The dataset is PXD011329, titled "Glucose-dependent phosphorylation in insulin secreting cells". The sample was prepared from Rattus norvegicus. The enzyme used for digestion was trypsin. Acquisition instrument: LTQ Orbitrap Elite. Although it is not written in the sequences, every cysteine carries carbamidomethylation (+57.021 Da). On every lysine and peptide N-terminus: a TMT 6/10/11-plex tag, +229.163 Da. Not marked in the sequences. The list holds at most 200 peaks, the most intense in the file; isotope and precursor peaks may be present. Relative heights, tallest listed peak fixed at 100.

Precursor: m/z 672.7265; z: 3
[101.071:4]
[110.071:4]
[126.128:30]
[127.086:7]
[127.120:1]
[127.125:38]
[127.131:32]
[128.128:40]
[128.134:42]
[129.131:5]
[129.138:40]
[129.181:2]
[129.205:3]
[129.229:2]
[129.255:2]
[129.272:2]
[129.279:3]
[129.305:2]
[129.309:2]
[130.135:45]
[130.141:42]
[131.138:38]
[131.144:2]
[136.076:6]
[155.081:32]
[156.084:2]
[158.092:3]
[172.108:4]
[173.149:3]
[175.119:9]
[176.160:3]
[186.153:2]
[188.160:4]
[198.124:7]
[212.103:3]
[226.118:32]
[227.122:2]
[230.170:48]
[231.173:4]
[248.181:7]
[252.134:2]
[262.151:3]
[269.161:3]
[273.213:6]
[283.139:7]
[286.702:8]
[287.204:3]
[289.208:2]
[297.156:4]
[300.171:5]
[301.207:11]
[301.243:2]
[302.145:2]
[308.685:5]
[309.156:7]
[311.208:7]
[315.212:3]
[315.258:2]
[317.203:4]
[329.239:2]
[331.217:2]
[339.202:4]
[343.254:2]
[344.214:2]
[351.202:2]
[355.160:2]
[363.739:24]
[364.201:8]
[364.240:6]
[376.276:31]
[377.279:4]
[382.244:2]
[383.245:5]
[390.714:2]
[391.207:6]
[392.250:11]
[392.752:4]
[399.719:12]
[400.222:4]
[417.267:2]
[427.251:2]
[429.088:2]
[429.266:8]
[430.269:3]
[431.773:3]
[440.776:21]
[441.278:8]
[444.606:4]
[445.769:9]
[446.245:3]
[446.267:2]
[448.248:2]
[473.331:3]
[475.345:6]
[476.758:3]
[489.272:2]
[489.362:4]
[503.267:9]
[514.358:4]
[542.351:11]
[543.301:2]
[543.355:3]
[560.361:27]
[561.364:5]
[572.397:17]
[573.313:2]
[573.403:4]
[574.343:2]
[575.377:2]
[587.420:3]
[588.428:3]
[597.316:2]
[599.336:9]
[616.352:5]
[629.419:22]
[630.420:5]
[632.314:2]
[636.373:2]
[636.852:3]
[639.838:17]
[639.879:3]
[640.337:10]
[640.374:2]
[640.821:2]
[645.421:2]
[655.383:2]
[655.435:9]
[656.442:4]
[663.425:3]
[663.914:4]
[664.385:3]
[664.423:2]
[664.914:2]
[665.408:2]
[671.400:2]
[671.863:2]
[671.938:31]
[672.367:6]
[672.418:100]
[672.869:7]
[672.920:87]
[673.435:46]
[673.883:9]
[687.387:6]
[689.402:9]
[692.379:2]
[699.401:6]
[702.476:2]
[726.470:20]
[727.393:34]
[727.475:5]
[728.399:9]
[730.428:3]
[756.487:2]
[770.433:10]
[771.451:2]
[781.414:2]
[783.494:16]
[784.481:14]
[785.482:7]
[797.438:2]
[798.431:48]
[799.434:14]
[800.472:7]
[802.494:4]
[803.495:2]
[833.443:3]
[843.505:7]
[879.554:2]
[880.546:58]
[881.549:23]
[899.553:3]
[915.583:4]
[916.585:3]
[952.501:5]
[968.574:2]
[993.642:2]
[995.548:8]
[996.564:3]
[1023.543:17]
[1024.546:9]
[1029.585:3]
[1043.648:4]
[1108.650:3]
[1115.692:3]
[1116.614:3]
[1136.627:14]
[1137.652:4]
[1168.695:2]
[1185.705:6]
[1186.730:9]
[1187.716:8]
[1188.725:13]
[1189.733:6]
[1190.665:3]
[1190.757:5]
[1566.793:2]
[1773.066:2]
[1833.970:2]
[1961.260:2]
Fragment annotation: 376.276 [y1+], 475.345 [y2+], 572.397 [y3+], 286.702 [y3++], 629.419 [y4+], 315.212 [y4++], 726.470 [y5+], 363.739 [y5++], 783.494 [y6+], 392.250 [y6++], 880.546 [y7+], 440.776 [y7++], 344.214 [b2+], 599.336 [b5+], 727.393 [b6+], 798.431 [b7+], 952.501 [b9+], 1023.543 [b10+], 1136.627 [b11+], 427.251 [b3-H2O+], 417.267 [a3+], 699.401 [a6+], 770.433 [a7+], 995.548 [a10+], 212.103 [int(GPG)], 226.118 [int(APG)], 252.134 [int(PGP)], 283.139 [int(PGQ)], 297.156 [int(QAP)], 309.156 [int(PGPG)], 339.202 [int(PGAL)], 351.202 [int(PGPV)], 101.071 [Imm-Q], 230.170 [cleaved tag], 126.128 [tag reporter], 127.120 [tag reporter], 127.125 [tag reporter], 127.131 [tag reporter], 128.128 [tag reporter], 128.134 [tag reporter], 129.131 [tag reporter], 129.138 [tag reporter], 130.135 [tag reporter], 130.141 [tag reporter], 131.138 [tag reporter], 131.144 [tag reporter], 227.122 [int(APG) 13C], 231.173 [cleaved tag 13C], 287.204 [y3++ 13C], 364.240 [y5++ 13C], 377.279 [y1+ 13C], 392.752 [y6++ 13C], 441.278 [y7++ 13C], 573.403 [y3+ 13C], 630.420 [y4+ 13C], 727.475 [y5+ 13C], 728.399 [b6+ 13C], 799.434 [b7+ 13C], 881.549 [y7+ 13C], 1024.546 [b10+ 13C]
Proposed sequence: GGTPGQAPGALPGPGPVK (high)
PTMs: only the fixed ones; Elemental formula: C85[13C]8H152N22[15N]2O25; Precursor error: +0.4 ppm; Matched intensity: 52%; Bonds covered: 13 of 17; Precursor neutral mass: 2015.158 Da